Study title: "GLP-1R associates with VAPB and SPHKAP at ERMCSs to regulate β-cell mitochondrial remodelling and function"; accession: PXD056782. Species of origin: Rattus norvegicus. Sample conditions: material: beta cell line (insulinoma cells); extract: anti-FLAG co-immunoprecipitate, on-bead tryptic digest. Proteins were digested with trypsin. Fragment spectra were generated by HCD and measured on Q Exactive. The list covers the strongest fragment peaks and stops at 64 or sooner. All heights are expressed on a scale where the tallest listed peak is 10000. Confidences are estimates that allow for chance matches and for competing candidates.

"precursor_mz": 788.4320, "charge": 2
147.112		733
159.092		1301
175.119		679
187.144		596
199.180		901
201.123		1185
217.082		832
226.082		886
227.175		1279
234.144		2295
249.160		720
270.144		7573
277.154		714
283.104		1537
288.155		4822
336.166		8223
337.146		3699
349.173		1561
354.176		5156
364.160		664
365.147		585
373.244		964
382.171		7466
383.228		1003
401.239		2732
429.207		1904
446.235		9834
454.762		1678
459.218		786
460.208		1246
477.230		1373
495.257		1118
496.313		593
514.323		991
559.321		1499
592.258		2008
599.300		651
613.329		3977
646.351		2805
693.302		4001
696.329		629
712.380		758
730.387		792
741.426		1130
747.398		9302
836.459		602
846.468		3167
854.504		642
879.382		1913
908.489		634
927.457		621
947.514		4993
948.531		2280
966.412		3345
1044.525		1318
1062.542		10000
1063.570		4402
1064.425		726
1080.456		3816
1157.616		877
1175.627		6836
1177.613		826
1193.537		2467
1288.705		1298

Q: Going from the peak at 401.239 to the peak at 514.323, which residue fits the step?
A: The residue mass of leucine or isoleucine (L/I) is 113.084, which matches the gap of 113.084.

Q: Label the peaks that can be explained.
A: y1+ (175.119); y4+ (446.235); y5+ (559.321); y6+ (646.351); y7+ (747.398); y8+ (846.468); y9+ (947.514); y10+ (1062.542); y11+ (1175.627); y12+ (1288.705); b3+ (288.155); b4+ (401.239); b5+ (514.323); y4-NH3+ (429.207); y10-H2O+ (1044.525); y11-H2O+ (1157.616); b3-H2O+ (270.144); b4-H2O+ (383.228); b5-H2O+ (496.313); b7-H2O+ (712.380); a4+ (373.244); LL-CO internal (199.180); SL internal (201.123); DT internal (217.082); LL internal (227.175)

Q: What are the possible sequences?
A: SSLLLDTVTSIPSSR
ID confidence: 0.99

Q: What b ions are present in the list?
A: b3, b4 and b5.

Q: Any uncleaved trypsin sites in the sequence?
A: It has none.

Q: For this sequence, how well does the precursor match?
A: The error is -1.3 ppm, given a calculated m/z of 788.4331.

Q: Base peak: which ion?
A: m/z 1062.542 corresponds to y10+, i.e. the last 10 residues (DTVTSIPSSR), charge 1+.